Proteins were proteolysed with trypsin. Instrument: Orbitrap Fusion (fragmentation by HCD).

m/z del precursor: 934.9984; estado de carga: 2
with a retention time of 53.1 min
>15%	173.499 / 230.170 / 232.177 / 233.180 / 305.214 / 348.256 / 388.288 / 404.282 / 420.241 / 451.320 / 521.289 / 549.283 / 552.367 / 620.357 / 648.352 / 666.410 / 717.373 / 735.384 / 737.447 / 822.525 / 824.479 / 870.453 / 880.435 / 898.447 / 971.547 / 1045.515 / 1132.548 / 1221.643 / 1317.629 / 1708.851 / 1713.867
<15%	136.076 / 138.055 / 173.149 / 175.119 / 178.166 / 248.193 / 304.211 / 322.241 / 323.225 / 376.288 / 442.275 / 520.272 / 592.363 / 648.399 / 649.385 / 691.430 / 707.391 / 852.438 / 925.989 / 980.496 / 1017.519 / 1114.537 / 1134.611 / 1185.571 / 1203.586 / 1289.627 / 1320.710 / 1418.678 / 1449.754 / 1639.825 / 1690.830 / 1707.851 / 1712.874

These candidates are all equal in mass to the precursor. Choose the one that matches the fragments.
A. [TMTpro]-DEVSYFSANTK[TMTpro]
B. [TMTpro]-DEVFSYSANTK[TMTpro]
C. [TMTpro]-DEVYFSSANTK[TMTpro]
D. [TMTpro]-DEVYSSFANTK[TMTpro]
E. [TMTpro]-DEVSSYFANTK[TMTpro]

The answer is A.

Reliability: 0.99
Labelled peaks: 451.320 -> y1 | 552.367 -> y2 | 666.410 -> y3 | 737.447 -> y4 | 824.479 -> y5 | 971.547 -> y6 | 1134.611 -> y7 | 1221.643 -> y8 | 1320.710 -> y9 | 1449.754 -> y10 | 420.241 -> b1 | 549.283 -> b2 | 648.352 -> b3 | 735.384 -> b4 | 898.447 -> b5 | 1045.515 -> b6 | 1132.548 -> b7 | 1203.586 -> b8 | 1317.629 -> b9 | 1418.678 -> b10 | 648.399 -> y3-H2O | 649.385 -> y3-NH3 | 717.373 -> b4-H2O | 880.435 -> b5-H2O | 1114.537 -> b7-H2O | 1185.571 -> b8-H2O | 521.289 -> a2 | 620.357 -> a3 | 707.391 -> a4 | 870.453 -> a5 | 1017.519 -> a6 | 1289.627 -> a9 | 925.989 -> precursor-H2O(2+) | 136.076 -> imm(Y) | 305.214 -> tag ion